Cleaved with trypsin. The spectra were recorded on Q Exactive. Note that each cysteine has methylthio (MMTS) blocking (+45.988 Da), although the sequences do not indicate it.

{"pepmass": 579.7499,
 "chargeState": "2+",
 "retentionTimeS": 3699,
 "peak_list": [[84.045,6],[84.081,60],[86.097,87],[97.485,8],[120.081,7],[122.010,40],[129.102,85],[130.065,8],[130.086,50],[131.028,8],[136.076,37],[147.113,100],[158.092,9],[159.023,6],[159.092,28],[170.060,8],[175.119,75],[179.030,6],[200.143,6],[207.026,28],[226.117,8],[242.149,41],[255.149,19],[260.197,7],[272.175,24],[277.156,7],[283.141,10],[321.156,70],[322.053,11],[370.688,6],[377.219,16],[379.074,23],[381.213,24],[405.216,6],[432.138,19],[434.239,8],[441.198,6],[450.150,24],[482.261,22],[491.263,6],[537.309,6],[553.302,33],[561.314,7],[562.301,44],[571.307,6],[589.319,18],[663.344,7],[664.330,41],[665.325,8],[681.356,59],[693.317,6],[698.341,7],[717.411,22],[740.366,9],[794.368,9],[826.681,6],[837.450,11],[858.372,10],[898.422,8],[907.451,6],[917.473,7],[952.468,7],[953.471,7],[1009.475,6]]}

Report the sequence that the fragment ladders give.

Precursor m/z = 579.7499, charge = 2+, neutral mass = 1157.485 Da.

y-ion ladder, read starting at the C-terminus, from H2O plus a proton (19.018):
y1 147.113: +128.095 = K
y3 381.213: +234.100 = a gap (could be A + Y, or F + S, or H + P, in either order)
y4 482.261: +101.048 = T
y5 553.302: +71.041 = A
y6 681.356: +128.054 = Q
y? 837.450: +156.094 = a gap (could be R, or G + V, in either order)
y? 952.468: +115.018 = D
Delta mass, final y ion to intact peptide (MH+): 206.02 = a gap (could be C(+45.99) + G, in either order)

Reading from the N-terminal end, the b series starts at a proton (1.007):
b2 207.026: +206.019 = a gap (could be C(+45.99) + G, in either order)
b3 322.053: +115.027 = D
b4 379.074: +57.021 = G

b 379.074 plus y 681.356 differs from the neutral mass plus two protons by 99.07 = V

These steps get as far as [206.019 Da]DGVQAT[234.100 Da]K, leaving the gaps open.

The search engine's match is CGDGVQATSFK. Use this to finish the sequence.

C[+45.9877]G accounts for the 206.019 gap (calc. 206.018).
SF accounts for the 234.100 gap (calc. 234.100).
Peptide mass: 1157.485 Da (calculated).

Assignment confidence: near certain, 99%
Peaks accounted for: 147.113 y1 | 129.102 y1-H2O | 84.081 imm. K-NH3 | 681.356 y6 | 130.086 y1-NH3 | 664.330 y6-NH3 | 122.010 a1 | 553.302 y5 | 207.026 b2 | 381.213 y3 | 379.074 b4 | 482.261 y4 | 322.053 b3 | 837.450 y8 | 663.344 y6-H2O | 953.471 y9 iso1 | 952.468 y9 | 120.081 imm. F | 277.156 y5++ | 84.045 imm. Q-NH3 | 179.030 a2